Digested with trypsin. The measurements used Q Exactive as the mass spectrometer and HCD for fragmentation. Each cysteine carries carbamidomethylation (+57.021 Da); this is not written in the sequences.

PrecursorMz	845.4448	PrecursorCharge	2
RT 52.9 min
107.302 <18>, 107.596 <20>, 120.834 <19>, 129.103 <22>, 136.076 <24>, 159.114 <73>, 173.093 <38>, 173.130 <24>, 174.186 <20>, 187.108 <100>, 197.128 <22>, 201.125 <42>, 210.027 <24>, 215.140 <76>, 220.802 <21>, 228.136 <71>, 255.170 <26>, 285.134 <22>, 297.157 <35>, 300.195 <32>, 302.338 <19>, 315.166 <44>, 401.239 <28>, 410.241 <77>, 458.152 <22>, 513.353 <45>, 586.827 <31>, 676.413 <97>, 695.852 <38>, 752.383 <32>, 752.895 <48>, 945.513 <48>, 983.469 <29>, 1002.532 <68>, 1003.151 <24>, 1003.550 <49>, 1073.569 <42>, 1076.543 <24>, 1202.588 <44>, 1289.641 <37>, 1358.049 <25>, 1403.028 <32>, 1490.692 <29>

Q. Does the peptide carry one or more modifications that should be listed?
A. No reportable modification.

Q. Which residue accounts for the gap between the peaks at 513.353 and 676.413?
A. They sit 163.060 apart, and that matches tyrosine (Y) (residue mass 163.063).

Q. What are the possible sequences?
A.
1) SVLTSEAGPGDYPIRK | near certain

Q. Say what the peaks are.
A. [(187.11, "b2"), (676.41, "y5"), (159.11, "a2"), (1002.53, "y9"), (945.51, "y8"), (513.35, "y4"), (1073.57, "y10"), (695.85, "y13++"), (1289.64, "y12"), (300.20, "b3"), (752.38, "y14++"), (401.24, "b4"), (136.08, "imm(Y)"), (129.10, "y1-H2O")]

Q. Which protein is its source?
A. BAT2 N-terminal domain-containing protein (AXG93_4291s1000, A0A176VQG3), residues 1043 to 1058; number of other genes with the same peptide: 1.

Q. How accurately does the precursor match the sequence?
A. Expected m/z 845.4440; deviation +1.0 ppm.

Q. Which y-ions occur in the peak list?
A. y4, y5, y8, y9, y10, y12, y13 and y14.